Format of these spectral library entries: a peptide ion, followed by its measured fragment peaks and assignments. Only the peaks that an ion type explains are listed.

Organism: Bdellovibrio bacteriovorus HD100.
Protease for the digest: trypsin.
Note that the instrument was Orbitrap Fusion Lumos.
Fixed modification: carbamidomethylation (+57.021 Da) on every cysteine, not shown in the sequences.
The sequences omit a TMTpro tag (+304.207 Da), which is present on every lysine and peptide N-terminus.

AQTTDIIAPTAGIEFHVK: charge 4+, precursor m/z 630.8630
252.134 37 [internal APT-18],
270.144 37 [internal APT],
300.118 32 [internal TTD-18],
305.214 33 [intact tag],
318.129 32 [internal TTD],
327.164 81 [internal PTAG],
344.226 56 [y3(2+)],
376.251 101 [b1],
417.761 52 [y4(2+)],
440.249 43 [internal PTAGI],
451.319 363 [y1],
468.271 61 [y10(3+)],
482.282 32 [y5(2+)],
504.309 201 [b2],
538.824 24 [y6(2+)],
550.387 270 [y2],
567.334 95 [y7(2+)],
569.290 40 [internal PTAGIE],
587.347 30 [b3-18],
602.853 152 [y8(2+)],
605.357 82 [b3],
653.377 140 [y9(2+)],
687.446 225 [y3],
692.894 43 [y10-18(2+)],
701.903 431 [y10(2+)],
706.405 50 [b4],
737.420 161 [y11(2+)],
793.964 28 [y12(2+)],
794.465 35 [y12(2+) iso1],
803.420 22 [b5-18],
821.431 1000 [b5],
834.514 110 [y4],
934.515 327 [b6],
963.556 119 [y5],
1047.601 49 [b7],
1118.641 24 [b8],
1133.661 42 [y7],
1204.699 24 [y8]
Conf.: firm

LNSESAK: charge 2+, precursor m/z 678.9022
305.215 460 [intact tag],
390.304 296 [a1],
418.299 1000 [b1],
451.321 748 [y1],
522.357 319 [y2],
532.339 338 [b2],
609.391 422 [y3],
670.387 280 [parent-17(2+)],
720.420 169 [y4-18],
738.435 177 [y4],
748.418 506 [b4],
807.451 201 [y5-18],
825.466 511 [y5],
835.449 275 [b5],
906.488 418 [b6],
939.513 402 [y6]
Conf.: firm

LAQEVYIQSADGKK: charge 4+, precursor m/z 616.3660
136.075 372 [Imm-Y],
258.108 34 [internal QE],
305.213 140 [intact tag],
390.305 36 [a1],
418.298 217 [b1],
451.319 378 [y1],
470.825 346 [y3(2+)],
489.335 288 [b2],
528.337 254 [y4(2+)],
563.856 271 [y5(2+)],
607.372 607 [y6(2+)],
662.889 243 [y7-17(2+)],
671.401 395 [y7(2+)],
718.443 67 [a4],
727.944 130 [y8(2+)],
746.435 1000 [b4],
809.479 113 [y9(2+)],
845.505 610 [b5],
980.568 34 [a6],
1008.567 301 [b6],
1121.654 45 [b7]
Conf.: firm